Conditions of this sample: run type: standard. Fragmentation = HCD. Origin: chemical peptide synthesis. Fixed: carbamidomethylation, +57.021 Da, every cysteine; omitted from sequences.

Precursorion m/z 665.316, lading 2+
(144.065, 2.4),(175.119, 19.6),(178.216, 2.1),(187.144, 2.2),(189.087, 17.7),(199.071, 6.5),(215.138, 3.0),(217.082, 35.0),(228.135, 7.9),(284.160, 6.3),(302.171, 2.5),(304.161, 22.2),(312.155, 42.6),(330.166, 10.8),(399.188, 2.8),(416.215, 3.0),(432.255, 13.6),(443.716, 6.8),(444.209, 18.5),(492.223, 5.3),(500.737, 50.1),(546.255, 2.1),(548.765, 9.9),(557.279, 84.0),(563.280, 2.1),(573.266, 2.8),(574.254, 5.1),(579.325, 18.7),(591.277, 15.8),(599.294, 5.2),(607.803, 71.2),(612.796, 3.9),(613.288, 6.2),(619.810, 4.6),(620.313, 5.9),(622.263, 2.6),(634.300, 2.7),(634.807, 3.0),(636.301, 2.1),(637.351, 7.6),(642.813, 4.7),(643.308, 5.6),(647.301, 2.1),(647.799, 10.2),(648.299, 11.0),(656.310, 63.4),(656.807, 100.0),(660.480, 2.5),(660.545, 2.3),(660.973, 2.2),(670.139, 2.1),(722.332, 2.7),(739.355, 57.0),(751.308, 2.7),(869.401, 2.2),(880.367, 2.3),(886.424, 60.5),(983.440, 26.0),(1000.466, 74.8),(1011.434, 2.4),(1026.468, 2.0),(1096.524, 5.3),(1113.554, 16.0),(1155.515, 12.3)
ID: DTLNFCFKER
Confidence: 99%
Modifications: only the fixed ones
Formula: C58H88N16O18S
Bond coverage: 9 of 9
Precursor neutral mass: 1328.617 Da
Residues the ladder does not order: none
Identified fragments:
175.119: y1
187.144: internal TL-CO
189.087: a2
199.071: b2-H2O
215.138: internal TL
217.082: b2
228.135: internal LN
302.171: a3
304.161: y2
312.155: b3-H2O
330.166: b3
416.215: a4
432.255: y3
443.716: y6^2
444.209: b4
492.223: y7-NH3^2
500.737: y7^2
548.765: y8-NH3^2
557.279: y8^2
563.280: a5
573.266: b5-H2O
574.254: b5-NH3
579.325: y4
591.277: b5
599.294: y9-NH3^2
607.803: y9^2
656.310: precursor-H2O^2
656.807: precursor-NH3^2
722.332: y5-NH3
739.355: y5
751.308: b6
869.401: y6-NH3
880.367: b7-H2O
886.424: y6
983.440: y7-NH3
1000.466: y7
1026.468: b8
1096.524: y8-NH3
1113.554: y8
1155.515: b9